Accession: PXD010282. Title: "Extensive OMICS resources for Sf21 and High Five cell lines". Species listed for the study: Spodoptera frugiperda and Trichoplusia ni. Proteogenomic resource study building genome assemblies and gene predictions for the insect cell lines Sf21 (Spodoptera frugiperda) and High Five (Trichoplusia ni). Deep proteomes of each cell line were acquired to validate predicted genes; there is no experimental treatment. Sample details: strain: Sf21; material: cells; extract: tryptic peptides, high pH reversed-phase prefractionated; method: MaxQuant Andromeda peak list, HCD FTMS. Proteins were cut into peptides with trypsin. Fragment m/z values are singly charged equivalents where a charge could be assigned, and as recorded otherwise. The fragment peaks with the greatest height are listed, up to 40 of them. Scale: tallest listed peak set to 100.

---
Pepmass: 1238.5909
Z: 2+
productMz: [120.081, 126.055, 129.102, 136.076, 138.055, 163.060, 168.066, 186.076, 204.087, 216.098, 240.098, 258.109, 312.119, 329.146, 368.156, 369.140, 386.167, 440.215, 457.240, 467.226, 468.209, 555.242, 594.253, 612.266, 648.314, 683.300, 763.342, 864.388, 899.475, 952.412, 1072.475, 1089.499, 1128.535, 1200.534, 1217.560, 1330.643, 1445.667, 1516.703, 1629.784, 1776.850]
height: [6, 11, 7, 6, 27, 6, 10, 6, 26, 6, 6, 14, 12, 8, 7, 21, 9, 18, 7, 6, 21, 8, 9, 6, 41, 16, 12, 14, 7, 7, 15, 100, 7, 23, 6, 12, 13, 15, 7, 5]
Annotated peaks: 648.314 = y6; 763.342 = y7; 864.388 = y8; 1089.499 = y10; 1217.560 = y11; 1330.643 = y12; 1445.667 = y13; 1516.703 = y14; 1629.784 = y15; 1776.850 = y16; 258.109 = b2; 329.146 = b3; 386.167 = b4; 129.102 = y1-H2O; 1072.475 = y10-NH3; 1200.534 = y11-NH3; 240.098 = b2-H2O; 312.119 = b3-NH3; 368.156 = b4-H2O; 369.140 = b4-NH3; 467.226 = b5-H2O; 468.209 = b5-NH3; 555.242 = b6-NH3; 612.266 = b7-NH3; 683.300 = b8-NH3; 1128.535 = b12-H2O; 216.098 = SGA internal; 120.081 = immonium F
Candidates, best first:
  QEAGVSGAFLADIQPQTDGC(+57.02)NGLK - 99%
Modifications: carbamidomethylation on C20
Precursor error: -1.1 ppm
Bond coverage: 13 of 23
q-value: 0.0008
Precursor neutral mass: 2475.167 Da
Order not shown by the fragments: Q1-E2, V5-A8, P15-Q16, G19-K24